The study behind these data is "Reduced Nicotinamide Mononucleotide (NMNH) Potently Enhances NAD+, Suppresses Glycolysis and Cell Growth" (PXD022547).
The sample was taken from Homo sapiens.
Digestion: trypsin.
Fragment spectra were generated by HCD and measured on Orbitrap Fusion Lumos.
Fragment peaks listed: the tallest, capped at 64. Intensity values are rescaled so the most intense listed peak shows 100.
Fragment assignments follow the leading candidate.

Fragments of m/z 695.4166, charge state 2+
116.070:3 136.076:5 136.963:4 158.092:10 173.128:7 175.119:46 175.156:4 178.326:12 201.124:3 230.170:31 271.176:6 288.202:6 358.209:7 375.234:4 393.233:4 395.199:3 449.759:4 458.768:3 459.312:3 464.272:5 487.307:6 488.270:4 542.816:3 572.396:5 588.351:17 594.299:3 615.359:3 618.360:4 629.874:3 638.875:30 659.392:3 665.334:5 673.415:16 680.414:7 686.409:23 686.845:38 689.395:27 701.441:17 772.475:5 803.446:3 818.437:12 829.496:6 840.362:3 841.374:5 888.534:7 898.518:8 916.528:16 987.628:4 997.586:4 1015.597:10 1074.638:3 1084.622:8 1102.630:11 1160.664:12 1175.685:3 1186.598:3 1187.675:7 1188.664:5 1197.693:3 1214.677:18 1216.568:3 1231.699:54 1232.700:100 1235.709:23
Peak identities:
158.092 → y1-NH3
173.128 → SL-CO internal
175.119 → y1
201.124 → SL internal
230.170 → cleaved tag
271.176 → y2-NH3
288.202 → y2
358.209 → y3-NH3
375.234 → y3
449.759 → b7-H2O++
458.768 → b7++
459.312 → TK(tmt) internal
487.307 → K(tmt)E internal
542.816 → b9-H2O++
572.396 → b3
588.351 → y9++
618.360 → y6
629.874 → y10-H2O++
638.875 → y10++
659.392 → TK(tmt)EA internal
686.409 → precursor-H2O++
689.395 → y7
701.441 → b4
772.475 → b5
818.437 → y8
829.496 → b6
888.534 → a7
898.518 → b7-H2O
916.528 → b7
997.586 → b8-H2O
1015.597 → b8
1074.638 → a9
1084.622 → b9-H2O
1102.630 → b9
1175.685 → y9
1197.693 → b10-H2O
Plausible peptides:
1. ITK(tmt)EAGSVSLR	confident, 99%
Modifications: a TMT 6/10/11-plex tag on K3
Formula: C57[13C]4H109N16[15N]O19
Monoisotopic mass: 1388.8190 Da
Precursor mass error: -0.3 ppm
Species: Homo sapiens
Observed mass: 1388.819 Da
Residues whose order the peaks leave open: none